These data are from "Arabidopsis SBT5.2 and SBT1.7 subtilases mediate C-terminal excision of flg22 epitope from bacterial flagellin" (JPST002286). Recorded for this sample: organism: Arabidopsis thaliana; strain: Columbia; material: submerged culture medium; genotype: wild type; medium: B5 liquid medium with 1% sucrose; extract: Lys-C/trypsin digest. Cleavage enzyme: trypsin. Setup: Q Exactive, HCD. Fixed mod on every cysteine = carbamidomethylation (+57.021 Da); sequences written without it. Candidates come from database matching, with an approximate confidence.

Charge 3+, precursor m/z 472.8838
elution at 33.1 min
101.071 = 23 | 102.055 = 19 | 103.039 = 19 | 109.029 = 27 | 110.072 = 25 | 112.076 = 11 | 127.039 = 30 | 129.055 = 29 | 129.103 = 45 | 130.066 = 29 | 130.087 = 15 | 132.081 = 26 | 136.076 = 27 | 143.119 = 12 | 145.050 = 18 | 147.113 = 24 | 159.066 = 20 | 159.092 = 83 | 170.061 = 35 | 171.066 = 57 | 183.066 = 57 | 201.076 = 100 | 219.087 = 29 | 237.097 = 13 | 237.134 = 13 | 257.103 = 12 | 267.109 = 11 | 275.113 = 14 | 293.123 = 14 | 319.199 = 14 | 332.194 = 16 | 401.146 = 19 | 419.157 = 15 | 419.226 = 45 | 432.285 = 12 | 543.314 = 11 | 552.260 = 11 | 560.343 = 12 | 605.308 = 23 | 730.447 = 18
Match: WVHEMEWSGQK
Confidence in the match: 99%
PTMs: none | Theoretical neutral mass: 1415.6292 Da | Matched intensity: 32% | Cleavages seen: 5 of 10 | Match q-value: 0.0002 | Observed mass: 1415.630 Da | Order not fixed by the main ion series: W1-E4, M5-E6, G9-Q10
Marked peaks: 101.071 (imm(Q)) | 102.055 (imm(E)) | 110.072 (imm(H)) | 129.103 (y(1)-18) | 130.087 (y(1)-17) | 147.113 (y(1)) | 159.092 (imm(W)) | 332.194 (y(3)) | 419.226 (y(4)) | 552.260 (b(4)) | 605.308 (y(5))